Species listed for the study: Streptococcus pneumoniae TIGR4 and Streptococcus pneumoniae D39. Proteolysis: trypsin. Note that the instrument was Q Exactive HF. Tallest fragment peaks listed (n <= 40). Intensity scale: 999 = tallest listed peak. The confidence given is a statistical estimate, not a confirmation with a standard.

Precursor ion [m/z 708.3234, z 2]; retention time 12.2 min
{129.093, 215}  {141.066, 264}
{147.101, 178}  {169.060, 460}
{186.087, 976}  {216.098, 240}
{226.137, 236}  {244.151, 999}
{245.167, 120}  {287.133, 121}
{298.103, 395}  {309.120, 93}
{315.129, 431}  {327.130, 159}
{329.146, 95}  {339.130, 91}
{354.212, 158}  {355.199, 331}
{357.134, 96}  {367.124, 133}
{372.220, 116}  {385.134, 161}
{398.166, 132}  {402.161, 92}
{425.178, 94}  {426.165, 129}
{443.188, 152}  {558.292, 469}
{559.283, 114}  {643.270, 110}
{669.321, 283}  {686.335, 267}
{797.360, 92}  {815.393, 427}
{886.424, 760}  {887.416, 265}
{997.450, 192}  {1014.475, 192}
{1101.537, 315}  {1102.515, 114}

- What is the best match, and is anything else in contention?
  ANESQAEQGEQPK (99%)

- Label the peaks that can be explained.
  372.220 → y3
558.292 → y5
686.335 → y6
815.393 → y7
886.424 → y8
1014.475 → y9
1101.537 → y10
186.087 → b2
315.129 → b3
402.161 → b4
354.212 → y3-H2O
355.199 → y3-NH3
669.321 → y6-NH3
997.450 → y9-NH3
169.060 → b2-NH3
298.103 → b3-NH3
385.134 → b4-NH3
287.133 → a3
216.098 → internal SQ
329.146 → internal QAE
443.188 → internal QGEQ